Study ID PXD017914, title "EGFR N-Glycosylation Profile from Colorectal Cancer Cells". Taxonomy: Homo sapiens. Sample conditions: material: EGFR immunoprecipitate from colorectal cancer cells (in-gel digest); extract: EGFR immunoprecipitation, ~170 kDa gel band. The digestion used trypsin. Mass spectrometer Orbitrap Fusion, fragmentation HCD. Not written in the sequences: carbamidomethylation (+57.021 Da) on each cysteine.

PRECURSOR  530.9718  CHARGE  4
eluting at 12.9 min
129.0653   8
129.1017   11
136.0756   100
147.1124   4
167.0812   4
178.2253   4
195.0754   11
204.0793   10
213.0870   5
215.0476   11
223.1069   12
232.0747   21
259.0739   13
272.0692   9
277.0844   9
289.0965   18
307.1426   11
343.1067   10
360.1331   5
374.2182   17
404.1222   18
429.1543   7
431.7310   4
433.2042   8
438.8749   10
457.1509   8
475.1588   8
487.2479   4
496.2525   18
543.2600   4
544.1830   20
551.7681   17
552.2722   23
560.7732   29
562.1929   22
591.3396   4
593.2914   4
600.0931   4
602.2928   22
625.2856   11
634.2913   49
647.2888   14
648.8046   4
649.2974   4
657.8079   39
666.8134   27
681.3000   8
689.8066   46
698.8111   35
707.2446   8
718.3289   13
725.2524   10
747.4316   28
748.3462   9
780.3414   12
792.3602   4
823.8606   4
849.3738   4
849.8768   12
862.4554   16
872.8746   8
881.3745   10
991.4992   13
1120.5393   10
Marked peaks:
mz,ion
147.1124,y1 +K
307.1426,y2 +C
591.3396,y4 +RK
747.4316,y6 +GV
374.2182,y6(2+)
862.4554,y7 +D
431.7310,y7(2+)
991.4992,y8 +E
496.2525,y8(2+)
1120.5393,y9 +E
560.7732,y9(2+)
634.2913,y10(2+) +M(+15.99)
698.8111,y11(2+) +E
780.3414,y12(2+) +Y
823.8606,y13(2+) +S
881.3745,y14(2+) +D
232.0747,b2 +AC
289.0965,b3 +G
360.1331,b4 +A
475.1588,b5 +D
562.1929,b6 +S
725.2524,b7 +Y
129.1017,y1-H2O
487.2479,y8-H2O(2+)
551.7681,y9-H2O(2+)
602.2928,y10-CH4SO(2+)
625.2856,y10-H2O(2+)
666.8134,y11-CH4SO(2+)
689.8066,y11-H2O(2+)
748.3462,y12-CH4SO(2+)
849.3738,y14-CH4SO(2+)
457.1509,b5-H2O
544.1830,b6-H2O
707.2446,b7-H2O
204.0793,a2
129.0653,GA internal
259.0739,EM(+15.99)-H2O internal
277.0844,EM(+15.99) internal
404.1222,CGAD internal
136.0756,imm. Y
552.2722,y9-H2O(2+) iso1
Top candidate: ACGADSYEM(+15.99)EEDGVRKCK 99%
PTMs: oxidation on M9
Formula: C83H133N25O34S3
Precursor mass error: -1.3 ppm
Matched intensity: 77%
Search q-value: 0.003
Organism: Homo sapiens
Order not fixed by the main ion series: A1-C2, G13-V14, R15-K16